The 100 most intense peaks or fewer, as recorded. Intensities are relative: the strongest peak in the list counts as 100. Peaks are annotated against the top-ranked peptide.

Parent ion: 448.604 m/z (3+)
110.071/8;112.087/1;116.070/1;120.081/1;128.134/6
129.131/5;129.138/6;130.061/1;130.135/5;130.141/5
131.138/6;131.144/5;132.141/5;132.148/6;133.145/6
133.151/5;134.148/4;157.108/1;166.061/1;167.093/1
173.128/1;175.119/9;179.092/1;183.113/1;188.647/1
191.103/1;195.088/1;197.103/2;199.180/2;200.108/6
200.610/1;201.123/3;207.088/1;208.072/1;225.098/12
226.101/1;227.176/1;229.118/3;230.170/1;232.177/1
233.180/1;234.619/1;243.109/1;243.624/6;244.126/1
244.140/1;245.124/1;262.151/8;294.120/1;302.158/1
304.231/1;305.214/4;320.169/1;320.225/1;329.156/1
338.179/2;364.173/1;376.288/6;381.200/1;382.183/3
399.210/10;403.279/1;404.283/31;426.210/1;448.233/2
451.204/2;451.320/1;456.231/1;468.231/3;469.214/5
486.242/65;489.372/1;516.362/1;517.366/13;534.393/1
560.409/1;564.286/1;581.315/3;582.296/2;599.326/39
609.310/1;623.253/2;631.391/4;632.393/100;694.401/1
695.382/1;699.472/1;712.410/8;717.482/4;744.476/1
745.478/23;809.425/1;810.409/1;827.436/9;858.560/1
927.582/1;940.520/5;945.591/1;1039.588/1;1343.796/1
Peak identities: y1 +R = 175.119, y2 +S = 262.151, y3 +H = 399.210, y3++ = 200.108, y4 +S = 486.242, y4++ = 243.624, y5 +I = 599.326, y6 +I = 712.410, y7 +D = 827.436, y8 +L = 940.520, b1 +(+304.21)-V = 404.283, b2 +L = 517.366, b3 +D = 632.393, b4 +I = 745.478, b5 +I = 858.560, b6 +S = 945.591, y1-H2O = 157.108, y2-H2O = 244.140, y2-NH3 = 245.124, y3-H2O = 381.200, y3-NH3 = 382.183, y3-H2O++ = 191.103, y4-H2O = 468.231, y4-NH3 = 469.214, y4-H2O++ = 234.619, y5-H2O = 581.315, y5-NH3 = 582.296, y6-H2O = 694.401, y6-NH3 = 695.382, y7-H2O = 809.425, y7-NH3 = 810.409, b6-H2O = 927.582, a1 = 376.288, a2 = 489.372, a4 = 717.482, precursor = 1343.796, internal IS-CO = 173.128, internal IS-H2O = 183.113, internal SH-CO = 197.103, internal II-CO = 199.180, internal IS = 201.123, internal SH-H2O = 207.088, internal SH = 225.098, internal II = 227.176, internal LD = 229.118, internal ISH-H2O = 320.169, internal ISH = 338.179, H immonium = 110.071, R-NH3 immonium = 112.087, whole tag = 305.214, reporter = 128.134, reporter = 129.131, reporter = 129.138, reporter = 130.135, reporter = 130.141, reporter = 131.138, reporter = 131.144, reporter = 132.141, reporter = 132.148, reporter = 133.145, reporter = 133.151, reporter = 134.148, y3++ M+1 = 200.610, internal SH M+1 = 226.101, y4++ M+1 = 244.126
Best candidate: (+304.21)-VLDIISHSR
Match confidence: 99%
Competing matches: -
Mods: a TMTpro tag on the N-terminus | Calculated monoisotopic mass: 1342.7893 Da | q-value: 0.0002 | Neutral mass: 1342.790 Da | Order not shown by the fragments: none

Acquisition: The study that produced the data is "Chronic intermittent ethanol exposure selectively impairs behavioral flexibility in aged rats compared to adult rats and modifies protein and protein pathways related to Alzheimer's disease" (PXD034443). Derived from Rattus norvegicus. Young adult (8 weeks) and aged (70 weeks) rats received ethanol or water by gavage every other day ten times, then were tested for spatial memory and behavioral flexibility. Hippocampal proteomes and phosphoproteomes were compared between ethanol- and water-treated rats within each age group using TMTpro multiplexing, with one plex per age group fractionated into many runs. Experimental condition: material: hippocampus; time: aged (70 weeks old at start); tmt mix: ethanol gavage and water gavage rats; fraction: 14. Digestion protease: trypsin. Analysis was carried out on Q Exactive HF.